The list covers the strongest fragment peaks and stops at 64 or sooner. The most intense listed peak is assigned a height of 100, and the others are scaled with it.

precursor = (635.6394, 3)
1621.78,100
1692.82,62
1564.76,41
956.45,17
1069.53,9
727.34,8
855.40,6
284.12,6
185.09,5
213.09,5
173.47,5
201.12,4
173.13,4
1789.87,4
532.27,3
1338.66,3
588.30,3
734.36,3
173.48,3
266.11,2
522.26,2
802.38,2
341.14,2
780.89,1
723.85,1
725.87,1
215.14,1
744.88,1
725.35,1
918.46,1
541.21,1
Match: DPAGPEYTRASVEERLD (firm)
Modified residues: none; Chemical formula: C80H125N23O31; Precursor error: +2.7 ppm; Intensity explained: 79%; Cleavages seen: 8 of 16; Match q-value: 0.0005; Species: Homo sapiens
Peak assignments: 532.27 is y(4), 588.30 is y(10)^2, 1338.66 is y(11), 734.36 is y(12)^2, 1564.76 is y(13), 1621.78 is y(14), 1692.82 is y(15), 1789.87 is y(16), 213.09 is b(2), 284.12 is b(3), 341.14 is b(4), 725.35 is y(12)-H2O^2, 802.38 is y(14)-H2O^2, 266.11 is b(3)-H2O, 185.09 is a(2)

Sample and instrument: In terms of species, the sample is from Homo sapiens. The spectra come from peptides that were not subjected to protease digestion. Instrument: Orbitrap Fusion.